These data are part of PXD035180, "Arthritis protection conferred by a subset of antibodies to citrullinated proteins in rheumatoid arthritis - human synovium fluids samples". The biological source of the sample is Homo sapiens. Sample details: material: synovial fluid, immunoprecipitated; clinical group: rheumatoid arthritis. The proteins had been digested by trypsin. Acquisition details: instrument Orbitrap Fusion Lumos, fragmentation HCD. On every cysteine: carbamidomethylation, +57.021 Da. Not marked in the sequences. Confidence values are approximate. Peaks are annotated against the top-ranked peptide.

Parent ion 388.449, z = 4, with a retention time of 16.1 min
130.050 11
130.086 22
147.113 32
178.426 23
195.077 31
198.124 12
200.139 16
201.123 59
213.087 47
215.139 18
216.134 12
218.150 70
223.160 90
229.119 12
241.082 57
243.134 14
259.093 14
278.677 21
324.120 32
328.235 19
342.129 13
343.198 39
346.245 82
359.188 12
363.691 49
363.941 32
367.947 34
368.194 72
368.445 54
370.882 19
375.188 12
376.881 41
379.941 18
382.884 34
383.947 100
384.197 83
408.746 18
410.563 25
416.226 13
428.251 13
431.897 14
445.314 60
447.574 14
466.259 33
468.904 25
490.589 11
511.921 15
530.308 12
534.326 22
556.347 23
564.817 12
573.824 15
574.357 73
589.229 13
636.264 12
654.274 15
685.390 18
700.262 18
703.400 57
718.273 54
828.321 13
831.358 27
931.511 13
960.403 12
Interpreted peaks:
m/z 147.113: y1
m/z 218.150: y2
m/z 346.245: y3
m/z 445.314: y4
m/z 223.160: y4++
m/z 574.357: y5
m/z 703.400: y6
m/z 408.746: y7++
m/z 931.511: y8
m/z 466.259: y8++
m/z 530.308: y9++
m/z 573.824: y10++
m/z 382.884: y10+++
m/z 431.897: y11+++
m/z 130.086: y1-NH3
m/z 200.139: y2-H2O
m/z 201.123: y2-NH3
m/z 328.235: y3-H2O
m/z 556.347: y5-H2O
m/z 278.677: y5-H2O++
m/z 685.390: y6-H2O
m/z 343.198: y6-H2O++
m/z 564.817: y10-H2O++
m/z 241.082: b2-NH3
m/z 718.273: b6-NH3
m/z 831.358: b7-NH3
m/z 960.403: b8-NH3
m/z 383.947: precursor-H2O++++
m/z 384.197: precursor-NH3++++
m/z 198.124: internal SK-H2O
m/z 215.139: internal LE-CO
m/z 216.134: internal SK
m/z 229.119: internal DL
m/z 243.134: internal LE
m/z 259.093: internal EE
m/z 428.251: internal EVKA
Potential peptides: {"QEM[Oxidation]SKDLEEVKAK": "almost certain"}
Chemical formula: C64H111N17O25S
Calculated monoisotopic mass: 1549.7658 Da
Matched intensity: 64%
Bond coverage: 11 of 12
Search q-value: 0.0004
Residues whose order the peaks leave open: Q1-E2